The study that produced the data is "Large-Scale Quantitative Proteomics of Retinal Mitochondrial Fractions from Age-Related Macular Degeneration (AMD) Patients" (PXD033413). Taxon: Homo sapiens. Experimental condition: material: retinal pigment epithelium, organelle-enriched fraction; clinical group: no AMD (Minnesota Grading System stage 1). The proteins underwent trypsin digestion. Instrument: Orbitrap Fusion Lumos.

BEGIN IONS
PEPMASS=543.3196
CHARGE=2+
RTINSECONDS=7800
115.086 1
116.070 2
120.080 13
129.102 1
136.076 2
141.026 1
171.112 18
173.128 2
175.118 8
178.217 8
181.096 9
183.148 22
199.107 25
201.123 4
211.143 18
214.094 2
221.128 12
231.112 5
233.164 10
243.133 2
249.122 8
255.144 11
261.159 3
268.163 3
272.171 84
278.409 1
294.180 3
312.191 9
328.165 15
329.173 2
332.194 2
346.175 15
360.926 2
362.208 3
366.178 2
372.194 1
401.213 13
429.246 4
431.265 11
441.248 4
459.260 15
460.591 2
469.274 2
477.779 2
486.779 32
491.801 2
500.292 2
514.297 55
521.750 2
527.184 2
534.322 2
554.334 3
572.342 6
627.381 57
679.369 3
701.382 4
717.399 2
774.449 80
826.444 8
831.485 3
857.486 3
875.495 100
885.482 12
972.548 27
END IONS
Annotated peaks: 120.080 = imm F, 171.112 = int. PT-CO, 175.118 = y1, 181.096 = int. PT-H2O, 183.148 = a2, 199.107 = int. PT, 211.143 = b2, 221.128 = int. TF-CO, 231.112 = int. TF-H2O, 233.164 = int. FI-CO, 243.133 = int. LE, 249.122 = int. TF, 255.144 = y2-NH3, 261.159 = int. FI, 272.171 = y2, 294.180 = b3-H2O, 312.191 = b3, 328.165 = int. PTF-H2O, 346.175 = int. PTF, 362.208 = int. TFI, 401.213 = y3, 429.246 = y7-H2O++, 431.265 = a4, 441.248 = b4-H2O, 459.260 = b4, 486.779 = y8++, 514.297 = y4, 554.334 = b5-H2O, 572.342 = b5, 627.381 = y5, 701.382 = int. PTFILE, 774.449 = y6, 857.486 = y7-H2O, 875.495 = y7, 972.548 = y8
First choice: LPTFILEPR, 99%
Calculated monoisotopic mass: 1084.6281 Da; Share of listed intensity explained: 90%; Cleavages seen: 8 of 8; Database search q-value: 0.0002; Protein match: Oxysterol-binding protein-related protein 8 (OSBPL8, Q9BZF1); Residues: 425-433; Taxon: Homo sapiens; Neutral mass: 1084.625 Da; Specificity: one end was not made by the enzyme; Order taken from the database: none